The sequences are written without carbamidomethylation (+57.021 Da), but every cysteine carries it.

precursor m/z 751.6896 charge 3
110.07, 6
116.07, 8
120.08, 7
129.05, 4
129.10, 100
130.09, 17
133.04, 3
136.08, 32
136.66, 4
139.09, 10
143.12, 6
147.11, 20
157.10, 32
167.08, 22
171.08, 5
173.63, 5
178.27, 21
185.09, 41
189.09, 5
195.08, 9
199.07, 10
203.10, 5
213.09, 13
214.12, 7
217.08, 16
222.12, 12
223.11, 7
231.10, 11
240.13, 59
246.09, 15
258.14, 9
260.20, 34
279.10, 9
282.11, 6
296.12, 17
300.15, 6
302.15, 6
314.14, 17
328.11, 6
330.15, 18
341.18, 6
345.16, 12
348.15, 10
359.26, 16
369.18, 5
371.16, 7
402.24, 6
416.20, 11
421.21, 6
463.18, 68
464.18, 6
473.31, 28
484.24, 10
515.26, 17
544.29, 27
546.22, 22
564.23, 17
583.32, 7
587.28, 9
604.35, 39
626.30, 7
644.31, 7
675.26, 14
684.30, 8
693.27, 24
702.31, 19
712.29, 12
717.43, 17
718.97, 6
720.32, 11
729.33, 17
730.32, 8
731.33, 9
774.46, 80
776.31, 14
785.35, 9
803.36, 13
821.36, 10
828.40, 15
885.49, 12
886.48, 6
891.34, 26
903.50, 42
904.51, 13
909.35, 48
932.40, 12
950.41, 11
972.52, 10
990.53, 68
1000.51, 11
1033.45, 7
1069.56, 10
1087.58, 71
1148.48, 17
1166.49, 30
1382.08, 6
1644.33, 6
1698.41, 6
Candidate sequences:
1. EKPSYDTETDPSEGLMNVLK, 0.99
Modified residues: none | Monoisotopic mass: 2252.0518 Da | Precursor mass error: -2.2 ppm | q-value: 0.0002 | Source protein: Calcyclin-binding protein (CACYBP, Q9HB71) | Residues: 177-196 | Observed mass: 2252.047 Da | Order not fixed by the main ion series: E1-K2, P3-D6, T7-E8, T9-D10
Annotated peaks:
  147.11 y1 +K
  260.20 y2 +L
  359.26 y3 +V
  473.31 y4 +N
  604.35 y5 +M
  717.43 y6 +L
  774.46 y7 +G
  903.50 y8 +E
  990.53 y9 +S
  1087.58 y10 +P
  544.29 y10 2+
  258.14 b2 +EK
  720.32 b6
  950.41 b8 +TE
  1166.49 b10 +TD
  129.10 y1-H2O
  130.09 y1-NH3
  885.49 y8-H2O
  886.48 y8-NH3
  972.52 y9-H2O
  1069.56 y10-H2O
  240.13 b2-H2O
  587.28 b5-H2O
  702.31 b6-H2O
  803.36 b7-H2O
  932.40 b8-H2O
  1033.45 b9-H2O
  1148.48 b10-H2O
  157.10 int(PS-CO)
  167.08 int(PS-H2O)
  185.09 int(PS)
  189.09 int(DT-CO)
  199.07 int(DT-H2O)
  203.10 int(TE-CO)
  213.09 int(DP)
  214.12 int(NV)
  217.08 int(DT)
  231.10 int(TE)
  246.09 int(MN)
  279.10 int(YD)
  296.12 int(TDP-H2O)
  300.15 int(EGL)
  302.15 int(GLM)
  314.14 int(TDP)
  330.15 int(PSY-H2O)
  345.16 int(MNV)
  348.15 int(PSY)
  371.16 int(PSEG)
  416.20 int(GLMN)
  463.18 int(PSYD)
  484.24 int(PSEGL)
  564.23 int(PSYDT)
  693.27 int(PSYDTE)
  136.08 imm(Y)

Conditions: The sample was sourced from Homo sapiens. Recorded for this sample: material: conditioned medium; strain: leader subpopulation. Proteolysis: trypsin. Spectra were recorded on Thermo Orbitrap Fusion Lumos Tribrid using HCD fragmentation.